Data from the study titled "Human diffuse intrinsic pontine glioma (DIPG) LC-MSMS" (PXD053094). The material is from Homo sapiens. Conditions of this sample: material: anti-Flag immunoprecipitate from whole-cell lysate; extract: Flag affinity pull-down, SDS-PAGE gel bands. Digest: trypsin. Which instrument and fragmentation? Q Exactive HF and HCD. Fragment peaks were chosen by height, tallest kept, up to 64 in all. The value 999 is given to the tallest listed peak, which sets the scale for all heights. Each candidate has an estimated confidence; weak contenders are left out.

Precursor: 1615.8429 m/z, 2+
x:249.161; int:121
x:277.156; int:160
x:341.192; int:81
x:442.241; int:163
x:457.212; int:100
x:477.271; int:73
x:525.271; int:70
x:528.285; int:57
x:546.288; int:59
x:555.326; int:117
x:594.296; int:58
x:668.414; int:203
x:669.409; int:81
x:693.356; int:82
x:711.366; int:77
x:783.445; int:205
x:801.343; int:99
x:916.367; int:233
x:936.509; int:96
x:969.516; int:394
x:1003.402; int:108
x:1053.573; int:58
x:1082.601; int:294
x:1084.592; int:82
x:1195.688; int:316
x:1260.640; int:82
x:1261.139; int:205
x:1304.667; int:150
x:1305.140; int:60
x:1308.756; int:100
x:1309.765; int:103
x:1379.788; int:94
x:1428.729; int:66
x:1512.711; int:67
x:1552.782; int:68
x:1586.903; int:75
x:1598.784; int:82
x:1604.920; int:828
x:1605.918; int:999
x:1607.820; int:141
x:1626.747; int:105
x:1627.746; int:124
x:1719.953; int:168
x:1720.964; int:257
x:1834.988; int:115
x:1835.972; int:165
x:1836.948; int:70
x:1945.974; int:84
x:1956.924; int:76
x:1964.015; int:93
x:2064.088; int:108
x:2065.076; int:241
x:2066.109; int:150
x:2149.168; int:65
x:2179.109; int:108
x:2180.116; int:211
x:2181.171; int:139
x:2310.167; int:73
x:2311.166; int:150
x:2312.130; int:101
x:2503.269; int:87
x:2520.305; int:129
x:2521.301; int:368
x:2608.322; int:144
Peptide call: YLVTFSPLMDTQDDPQAIIIWDILTGHK
Match probability: 90%
PTMs: none
Chemical formula: C149H228N34O44S
Precursor error: +10.6 ppm
Share of listed intensity explained: 74%
Bonds covered: 19 of 27
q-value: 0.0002
Protein match: Eukaryotic translation initiation factor 3 subunit B (EIF3B, P55884)
Location: 387-414
Taxon: Homo sapiens
Precursor neutral mass: 3229.671 Da
Order not fixed by the main ion series: Y1-L2, V3-T4, F5-S6, P7-L8, T11-Q12, P15-Q16, G26-K28
Annotated peaks:
ion	m/z
a2	249.161
b2	277.156
y3	341.192
y4	442.241
int(PLMD)	457.212
b4	477.271
int(IIWD)	528.285
y5	555.326
y6	668.414
b6-H2O	693.356
b6	711.366
y7	783.445
y8	969.516
y9	1082.601
y10	1195.688
y22++	1260.640
y22++ iso1	1261.139
y11	1308.756
y11 iso1	1309.765
y12	1379.788
y14-H2O	1586.903
y14	1604.920
y14 iso1	1605.918
b14	1626.747
b14 iso1	1627.746
y15	1719.953
y15 iso1	1720.964
y16	1834.988
y17-NH3	1945.974
y18	2064.088
y18 iso1	2065.076
y19	2179.109
y19 iso1	2180.116
y20	2310.167
y20 iso1	2311.166
y22-NH3	2503.269
y22	2520.305
y22 iso1	2521.301